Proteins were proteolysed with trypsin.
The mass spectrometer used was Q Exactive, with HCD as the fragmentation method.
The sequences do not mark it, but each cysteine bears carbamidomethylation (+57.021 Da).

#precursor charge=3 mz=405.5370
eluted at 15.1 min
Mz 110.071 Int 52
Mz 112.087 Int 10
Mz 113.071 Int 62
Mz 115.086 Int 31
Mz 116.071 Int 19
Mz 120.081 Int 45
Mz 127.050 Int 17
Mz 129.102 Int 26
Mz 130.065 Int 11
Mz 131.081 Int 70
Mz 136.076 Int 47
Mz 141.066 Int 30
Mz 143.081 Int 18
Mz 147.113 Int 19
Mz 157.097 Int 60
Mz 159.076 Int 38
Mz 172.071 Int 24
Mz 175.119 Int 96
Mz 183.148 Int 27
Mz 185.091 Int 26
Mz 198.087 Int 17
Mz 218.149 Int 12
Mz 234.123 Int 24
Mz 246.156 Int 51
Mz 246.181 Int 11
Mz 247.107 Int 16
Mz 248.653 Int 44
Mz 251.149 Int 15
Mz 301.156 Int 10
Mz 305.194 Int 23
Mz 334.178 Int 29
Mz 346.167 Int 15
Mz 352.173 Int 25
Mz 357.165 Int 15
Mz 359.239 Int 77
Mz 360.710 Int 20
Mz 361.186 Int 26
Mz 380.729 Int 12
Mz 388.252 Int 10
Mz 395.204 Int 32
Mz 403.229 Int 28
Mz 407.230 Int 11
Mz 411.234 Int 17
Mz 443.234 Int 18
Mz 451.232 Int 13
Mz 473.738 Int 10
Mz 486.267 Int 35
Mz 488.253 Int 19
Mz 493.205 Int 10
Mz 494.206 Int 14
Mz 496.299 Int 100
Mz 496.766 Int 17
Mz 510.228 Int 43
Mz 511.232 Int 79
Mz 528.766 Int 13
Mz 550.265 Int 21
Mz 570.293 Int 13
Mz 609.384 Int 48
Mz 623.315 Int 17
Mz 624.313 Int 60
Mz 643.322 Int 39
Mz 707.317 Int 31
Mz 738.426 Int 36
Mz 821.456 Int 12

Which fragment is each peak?
110.071	imm(H)
112.087	imm(R-NH3)
131.081	a2
141.066	b2-H2O
159.076	b2
175.119	y1
198.087	b3-H2O
246.156	y2
248.653	y4 2+
305.194	y5 2+
359.239	y3
360.710	y6-H2O 2+
411.234	y7-CH4SO 2+
443.234	y7 2+
496.299	y4
496.766	y9-CH4SO 2+
528.766	y9 2+
609.384	y5
738.426	y6

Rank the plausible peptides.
{"GTGNM[Oxidation]ELHLAR": 0.99}

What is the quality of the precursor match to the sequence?
Using the theoretical m/z of 405.5364, one obtains an error of +1.5 ppm.